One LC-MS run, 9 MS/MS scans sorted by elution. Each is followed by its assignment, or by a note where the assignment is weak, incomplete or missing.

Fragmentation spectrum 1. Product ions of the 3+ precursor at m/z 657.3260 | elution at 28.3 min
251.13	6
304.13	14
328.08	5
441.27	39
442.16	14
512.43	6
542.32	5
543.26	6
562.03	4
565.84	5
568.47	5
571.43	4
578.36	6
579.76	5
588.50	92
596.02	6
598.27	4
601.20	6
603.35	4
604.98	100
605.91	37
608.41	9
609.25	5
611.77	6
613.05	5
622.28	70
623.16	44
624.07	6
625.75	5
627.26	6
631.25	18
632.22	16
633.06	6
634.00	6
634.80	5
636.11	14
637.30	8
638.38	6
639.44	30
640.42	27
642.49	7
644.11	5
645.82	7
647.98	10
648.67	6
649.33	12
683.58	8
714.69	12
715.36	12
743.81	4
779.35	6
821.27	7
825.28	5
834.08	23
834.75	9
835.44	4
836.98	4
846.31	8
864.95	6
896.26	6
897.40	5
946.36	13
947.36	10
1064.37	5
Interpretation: KIKD[Carbamidomethyl]PDAAKPEDWDER
Estimated confidence: very low, 35%
Competing matches: KIK[Carbamidomethyl]DPDAAKPEDWDER (very low, 20%); [Carbamidomethyl]-KIKDPDAAKPEDWDER (very low, 5%)
The peaks do not settle the modification site.
Matched peaks, taking the likeliest candidate: 604.98: y4 | 622.28: b5-NH3 | 605.91: y4 isotope | 639.44: b5 | 834.08: b14^2+ | 304.13: y2 | 946.36: y7 | 714.69: y12^2+ | 683.58: b12^2+ | 864.95: y14^2+ | 542.32: b4

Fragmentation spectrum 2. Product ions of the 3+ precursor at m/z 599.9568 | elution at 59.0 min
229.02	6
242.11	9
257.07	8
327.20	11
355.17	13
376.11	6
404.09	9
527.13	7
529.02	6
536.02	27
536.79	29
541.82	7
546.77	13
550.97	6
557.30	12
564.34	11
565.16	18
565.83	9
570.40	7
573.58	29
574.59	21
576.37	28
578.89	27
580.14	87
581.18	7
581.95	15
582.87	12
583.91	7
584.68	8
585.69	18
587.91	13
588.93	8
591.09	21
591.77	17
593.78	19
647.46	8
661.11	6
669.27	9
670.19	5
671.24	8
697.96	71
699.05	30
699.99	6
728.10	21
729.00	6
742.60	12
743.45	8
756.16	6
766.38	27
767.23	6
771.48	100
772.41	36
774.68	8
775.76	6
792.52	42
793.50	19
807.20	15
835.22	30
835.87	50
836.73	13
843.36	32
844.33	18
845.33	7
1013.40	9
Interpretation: GAGAFGYFE[Carbamidomethyl]VTHDITR
Estimated confidence: low, 45%
Competing matches: GAGAFGYFEVTH[Carbamidomethyl]DITR (very low, 5%)
The peaks do not settle the modification site.
Matched peaks, taking the likeliest candidate: 771.48: y12^2+ or b8 | 697.96: y11^2+ | 835.87: y14^2+ | 807.20: y13^2+ | 587.91: y9^2+ | 742.60: y6 | 404.09: b5 | 669.27: y10^2+ | 257.07: b4 | 570.40: b11-H2O^2+ | 529.02: b10^2+

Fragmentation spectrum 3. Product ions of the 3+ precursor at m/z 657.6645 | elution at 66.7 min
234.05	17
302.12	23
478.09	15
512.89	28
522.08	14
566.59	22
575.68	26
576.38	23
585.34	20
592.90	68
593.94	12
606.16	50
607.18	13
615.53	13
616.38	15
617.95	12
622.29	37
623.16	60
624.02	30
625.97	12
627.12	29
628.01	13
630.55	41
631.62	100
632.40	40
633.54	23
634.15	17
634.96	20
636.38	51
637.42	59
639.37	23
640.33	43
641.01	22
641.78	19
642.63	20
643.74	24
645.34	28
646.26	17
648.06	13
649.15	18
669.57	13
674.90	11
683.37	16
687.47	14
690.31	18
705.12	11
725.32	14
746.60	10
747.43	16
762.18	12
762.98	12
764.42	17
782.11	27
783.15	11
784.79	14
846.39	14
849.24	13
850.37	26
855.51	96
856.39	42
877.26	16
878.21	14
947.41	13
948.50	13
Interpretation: [Carbamidomethyl]-GFFIKPTVFGDVQDGMR
Estimated confidence: medium, 75%
Matched peaks: 855.51: y15^2+ | 606.16: y5 | 512.89: y9^2+ | 782.11: y14^2+ | 576.38: b10^2+ | 634.15: b11^2+ | 234.05: a2 | 877.26: y8 | 683.37: b12^2+ | 747.43: b6 or b13^2+ | 478.09: y4 | 725.32: y13^2+ | 947.41: b8 | 607.18: y5 isotope

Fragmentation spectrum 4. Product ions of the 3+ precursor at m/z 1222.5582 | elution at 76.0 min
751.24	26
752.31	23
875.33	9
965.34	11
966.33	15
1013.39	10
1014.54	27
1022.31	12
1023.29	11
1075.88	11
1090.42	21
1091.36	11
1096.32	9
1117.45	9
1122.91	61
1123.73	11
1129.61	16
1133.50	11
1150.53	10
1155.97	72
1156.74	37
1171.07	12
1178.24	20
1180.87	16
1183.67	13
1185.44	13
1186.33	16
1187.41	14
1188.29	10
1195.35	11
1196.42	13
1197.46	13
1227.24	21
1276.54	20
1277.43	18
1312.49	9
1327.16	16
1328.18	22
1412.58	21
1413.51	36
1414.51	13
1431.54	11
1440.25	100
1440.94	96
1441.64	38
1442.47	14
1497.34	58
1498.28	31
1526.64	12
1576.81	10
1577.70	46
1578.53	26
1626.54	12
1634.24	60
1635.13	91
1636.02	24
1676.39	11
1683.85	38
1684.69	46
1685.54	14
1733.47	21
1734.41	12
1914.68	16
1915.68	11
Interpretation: TVVVNC[Carbamidomethyl]NPETVSTDFD[Carbamidomethyl]EC[Carbamidomethyl]DKLYFEELSLER
Estimated confidence: very low, 20%
Competing matches: TVVVNC[Carbamidomethyl]NPETVSTDFDE[Carbamidomethyl]C[Carbamidomethyl]DKLYFEELSLER (very low, 15%); TVVVNC[Carbamidomethyl]NPETVSTDFDEC[Carbamidomethyl]D[Carbamidomethyl]KLYFEELSLER (very low, 15%); TVVVNC[Carbamidomethyl]NPETVSTDFDEC[Carbamidomethyl]DK[Carbamidomethyl]LYFEELSLER (very low, 10%)
The peaks do not settle the modification site.
Matched peaks, taking the likeliest candidate: 1440.25: y23^2+ | 1155.97: y28^3+ | 1122.91: y27^3+ | 1634.24: y26^2+ | 1497.34: y24^2+ | 1683.85: y27^2+ | 1733.47: y28^2+ | 1227.24: y19^2+ | 1276.54: y20^2+ | 1327.16: y21^2+ | 1185.44: y9 | 1183.67: y18^2+ | 1022.31: y8 | 1133.50: y17^2+ | 1075.88: y16^2+ | 1013.39: b9 | 875.33: y7

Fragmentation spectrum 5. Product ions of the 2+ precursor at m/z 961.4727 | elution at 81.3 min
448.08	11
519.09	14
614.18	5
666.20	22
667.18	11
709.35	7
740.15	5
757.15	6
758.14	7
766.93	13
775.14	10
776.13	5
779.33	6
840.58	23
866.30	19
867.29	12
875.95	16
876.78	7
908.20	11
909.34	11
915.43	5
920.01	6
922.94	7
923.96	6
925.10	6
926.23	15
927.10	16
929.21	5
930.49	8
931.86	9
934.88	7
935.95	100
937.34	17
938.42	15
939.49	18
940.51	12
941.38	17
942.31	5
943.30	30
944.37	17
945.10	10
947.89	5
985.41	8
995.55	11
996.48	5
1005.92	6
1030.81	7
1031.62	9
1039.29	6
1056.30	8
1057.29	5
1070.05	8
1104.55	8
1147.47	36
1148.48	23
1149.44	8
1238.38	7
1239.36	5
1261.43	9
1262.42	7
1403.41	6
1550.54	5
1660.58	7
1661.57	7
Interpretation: [Carbamidomethyl]-GQETSTNPIASIFAWSR
Estimated confidence: low, 60%
Matched peaks: 1147.47: y10 | 840.58: y15^2+ | 1148.48: y10 isotope | 666.20: y5 | 866.30: y7 | 937.34: y8 | 519.09: y4 | 766.93: y14-H2O^2+ | 867.29: y7 isotope | 667.18: y5 isotope | 448.08: y3 | 775.14: b7 | 1261.43: y11 | 1056.30: b10 | 985.41: b9 | 758.14: b7-NH3 | 1238.38: b12-H2O | 1661.57: b15 isotope | 1262.42: y11 isotope | 1660.58: b15 | 779.33: y6 | 757.15: b7-H2O | 1403.41: b13 | 1039.29: b10-NH3 | 776.13: b7 isotope | 1057.29: b10 isotope | 1550.54: y14

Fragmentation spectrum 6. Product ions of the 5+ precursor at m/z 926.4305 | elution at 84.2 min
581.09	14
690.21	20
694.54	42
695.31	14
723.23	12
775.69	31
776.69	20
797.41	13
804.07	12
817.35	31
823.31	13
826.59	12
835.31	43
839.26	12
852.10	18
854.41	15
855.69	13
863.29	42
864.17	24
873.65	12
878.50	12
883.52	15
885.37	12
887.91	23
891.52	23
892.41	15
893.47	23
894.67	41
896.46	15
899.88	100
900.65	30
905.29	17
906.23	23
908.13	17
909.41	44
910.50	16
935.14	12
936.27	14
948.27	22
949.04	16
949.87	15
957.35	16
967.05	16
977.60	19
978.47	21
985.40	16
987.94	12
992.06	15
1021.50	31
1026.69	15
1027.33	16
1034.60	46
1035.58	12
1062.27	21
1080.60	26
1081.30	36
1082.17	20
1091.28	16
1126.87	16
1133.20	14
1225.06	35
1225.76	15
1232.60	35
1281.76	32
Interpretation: RHPYFYAPELLYYAEQYNEILTQC[Carbamidomethyl]C[Carbamidomethyl]AEADKE[Carbamidomethyl]SC[Carbamidomethyl]LTPK
Estimated confidence: very low, 15%
Competing matches: RHPYFYAPELLYYAEQYNEILTQC[Carbamidomethyl]C[Carbamidomethyl]AEAD[Carbamidomethyl]KESC[Carbamidomethyl]LTPK (very low, 5%); RHPYFYAPELLYYAEQYNEILTQC[Carbamidomethyl]C[Carbamidomethyl]AE[Carbamidomethyl]ADKESC[Carbamidomethyl]LTPK (very low, 5%); RHPYFYAPELLYYAEQYNEILTQC[Carbamidomethyl]C[Carbamidomethyl]AEADK[Carbamidomethyl]ESC[Carbamidomethyl]LTPK (very low, 5%)
The peaks do not settle the modification site.
Matched peaks, taking the likeliest candidate: 1034.60: y17^2+ | 694.54: b11^2+ | 863.29: y21^3+ or y14^2+ | 1081.30: y26^3+ | 1225.06: b19^2+ | 1021.50: b16^2+ | 891.52: y7 | 1091.28: y18^2+ | 892.41: y7 isotope

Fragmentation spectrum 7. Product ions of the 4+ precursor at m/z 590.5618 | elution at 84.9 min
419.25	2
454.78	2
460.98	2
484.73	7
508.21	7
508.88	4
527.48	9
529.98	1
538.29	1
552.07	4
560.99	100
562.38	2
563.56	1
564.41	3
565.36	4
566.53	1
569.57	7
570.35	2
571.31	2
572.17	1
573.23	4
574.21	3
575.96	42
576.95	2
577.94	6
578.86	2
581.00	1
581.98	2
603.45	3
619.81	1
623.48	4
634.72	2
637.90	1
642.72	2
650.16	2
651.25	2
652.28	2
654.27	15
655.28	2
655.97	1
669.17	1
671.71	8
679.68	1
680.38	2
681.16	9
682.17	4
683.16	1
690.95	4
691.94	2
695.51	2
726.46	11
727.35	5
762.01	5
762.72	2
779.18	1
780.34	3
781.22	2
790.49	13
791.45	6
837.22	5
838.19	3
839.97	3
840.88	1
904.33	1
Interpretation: unassigned

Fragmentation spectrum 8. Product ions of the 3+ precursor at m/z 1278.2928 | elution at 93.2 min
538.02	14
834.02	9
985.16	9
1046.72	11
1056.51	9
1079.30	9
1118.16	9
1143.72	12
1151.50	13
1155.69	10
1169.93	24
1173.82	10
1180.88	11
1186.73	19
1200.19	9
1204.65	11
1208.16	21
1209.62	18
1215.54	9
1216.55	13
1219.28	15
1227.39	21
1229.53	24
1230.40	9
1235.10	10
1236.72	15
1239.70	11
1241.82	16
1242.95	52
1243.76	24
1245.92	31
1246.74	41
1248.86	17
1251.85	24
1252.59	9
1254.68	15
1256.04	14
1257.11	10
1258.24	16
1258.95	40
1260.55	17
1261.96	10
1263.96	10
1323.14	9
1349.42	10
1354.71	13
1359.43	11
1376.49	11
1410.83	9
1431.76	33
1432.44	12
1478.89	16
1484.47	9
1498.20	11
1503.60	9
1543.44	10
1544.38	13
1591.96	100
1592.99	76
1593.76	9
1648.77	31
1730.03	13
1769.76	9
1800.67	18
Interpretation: [Carbamidomethyl]-FAVYLPPQAESGKC[Carbamidomethyl]PALYWLSGLTC[Carbamidomethyl]TEQNFISK
Estimated confidence: low, 40%
Matched peaks: 1591.96: y28^2+ | 1246.74: b22^2+ | 1258.95: y21^2+ | 1648.77: y29^2+ | 1227.39: y10 | 1800.67: b31^2+ | 1209.62: y10-H2O or b21-H2O^2+ | 1260.55: b11 | 1730.03: y30^2+ | 1543.44: y27^2+ | 1484.47: y13 or b26^2+

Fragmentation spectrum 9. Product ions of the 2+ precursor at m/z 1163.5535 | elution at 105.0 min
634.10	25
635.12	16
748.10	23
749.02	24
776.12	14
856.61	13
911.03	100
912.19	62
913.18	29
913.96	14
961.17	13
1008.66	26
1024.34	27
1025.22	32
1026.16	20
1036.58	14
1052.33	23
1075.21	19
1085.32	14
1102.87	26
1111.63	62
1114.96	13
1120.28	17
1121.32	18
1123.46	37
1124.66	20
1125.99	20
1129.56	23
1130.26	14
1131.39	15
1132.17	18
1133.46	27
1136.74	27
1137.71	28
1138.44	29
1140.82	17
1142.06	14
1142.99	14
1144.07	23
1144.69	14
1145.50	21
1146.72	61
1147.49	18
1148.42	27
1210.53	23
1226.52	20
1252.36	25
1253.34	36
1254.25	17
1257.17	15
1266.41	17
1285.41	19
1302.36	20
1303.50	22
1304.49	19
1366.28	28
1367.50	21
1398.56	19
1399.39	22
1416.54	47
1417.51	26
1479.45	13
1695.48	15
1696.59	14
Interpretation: none found

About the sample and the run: Experimental condition: material: liver. Proteolysis was carried out with trypsin. Method used for fragmentation: CID. Fragment tolerance: 0.5 m/z.